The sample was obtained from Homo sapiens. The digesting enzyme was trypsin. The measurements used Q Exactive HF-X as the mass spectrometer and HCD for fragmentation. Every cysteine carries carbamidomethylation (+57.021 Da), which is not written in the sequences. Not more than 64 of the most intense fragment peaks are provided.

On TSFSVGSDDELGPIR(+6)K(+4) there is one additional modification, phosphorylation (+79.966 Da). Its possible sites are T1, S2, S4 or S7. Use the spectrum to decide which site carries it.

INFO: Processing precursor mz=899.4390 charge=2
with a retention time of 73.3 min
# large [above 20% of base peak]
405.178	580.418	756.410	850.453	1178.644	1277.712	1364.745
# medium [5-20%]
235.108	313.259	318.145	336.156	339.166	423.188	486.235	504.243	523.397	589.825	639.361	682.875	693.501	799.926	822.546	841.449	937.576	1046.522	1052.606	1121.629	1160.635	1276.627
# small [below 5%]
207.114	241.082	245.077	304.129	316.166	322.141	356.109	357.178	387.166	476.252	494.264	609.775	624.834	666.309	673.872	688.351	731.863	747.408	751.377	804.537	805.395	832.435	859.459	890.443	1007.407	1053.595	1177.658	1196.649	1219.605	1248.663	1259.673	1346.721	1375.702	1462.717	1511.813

Agreement with b4 at 423.188, y11 at 1276.627 and y12 at 1375.702 is found for S7 but not for S4. What is seen for b3 at 336.156, b4 at 423.188 and y11 at 1276.627 fits S7 and does not fit S2. S7 accounts for b3 at 336.156, b4 at 423.188 and y11 at 1276.627, which T1 cannot do. TSFSVGS(ph)DDELGPIR(+6)K(+4), modified at S7.

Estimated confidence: secure
Labelled peaks: {"207.11": "int SF-28", "235.11": "int SF", "245.08": "int DE", "304.13": "int SFS-18", "313.26": "y2", "318.15": "b3-18", "322.14": "int SFS", "336.16": "b3", "405.18": "b4-18", "423.19": "b4", "504.24": "b5-18", "523.40": "y4", "580.42": "y5", "589.83": "y11-98^2", "639.36": "y12-98^2", "682.88": "y13-98^2", "688.35": "y12^2", "693.50": "y6", "731.86": "y13^2", "756.41": "y14-98^2", "799.93": "y15-98^2", "804.54": "y7-18", "805.40": "y14^2", "822.55": "y7", "850.45": "precursor-98^2", "890.44": "precursor-18^2", "937.58": "y8", "1007.41": "b10-98", "1052.61": "y9", "1121.63": "y10-98", "1178.64": "y11-98", "1219.61": "y10", "1276.63": "y11", "1277.71": "y12-98", "1364.75": "y13-98", "1375.70": "y12", "1462.72": "y13", "1511.81": "y14-98"}